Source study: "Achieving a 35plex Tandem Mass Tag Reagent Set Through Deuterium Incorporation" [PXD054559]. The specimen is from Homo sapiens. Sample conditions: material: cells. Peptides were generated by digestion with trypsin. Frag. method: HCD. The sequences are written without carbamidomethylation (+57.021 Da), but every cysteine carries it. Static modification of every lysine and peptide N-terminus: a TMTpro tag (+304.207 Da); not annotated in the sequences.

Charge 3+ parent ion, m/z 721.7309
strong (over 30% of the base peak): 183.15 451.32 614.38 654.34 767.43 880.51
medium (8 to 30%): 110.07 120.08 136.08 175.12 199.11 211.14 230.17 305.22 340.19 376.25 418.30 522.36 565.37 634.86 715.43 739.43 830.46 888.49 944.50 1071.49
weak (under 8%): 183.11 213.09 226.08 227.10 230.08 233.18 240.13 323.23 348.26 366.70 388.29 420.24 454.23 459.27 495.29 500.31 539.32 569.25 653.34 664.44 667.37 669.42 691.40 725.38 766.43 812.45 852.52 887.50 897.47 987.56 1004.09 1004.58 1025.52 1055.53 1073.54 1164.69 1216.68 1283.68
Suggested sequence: AYDLLPIENDTYK, probability 99%
Chemical formula: C87[13C]14H157N17[15N]4O30
Monoisotopic mass: 2162.1756 Da
Cleavages seen: 11 of 12
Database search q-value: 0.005
Protein: Syntaxin-binding protein 3 (STXBP3, O00186)
Position in protein: 258-270
Order not fixed by the main ion series: P6-I7
Annotation: b3 (654.34), b4 (767.43), y1 (451.32), b5 (880.51), internal LP-CO (183.15), y2 (614.38), internal LP (211.14), y3 (715.43), b1 (376.25), intact tag (305.22), imm(Y) (136.08), internal PIE (340.19), y5 (944.50), y4 (830.46), a4 (739.43), a5 (852.52), internal PIEND (569.25), y6 (1073.54), b2 (539.32), y6-H2O (1055.53), y8 (1283.68), y4-H2O (812.45), internal PIEN (454.23), a1 (348.26), internal ND (230.08)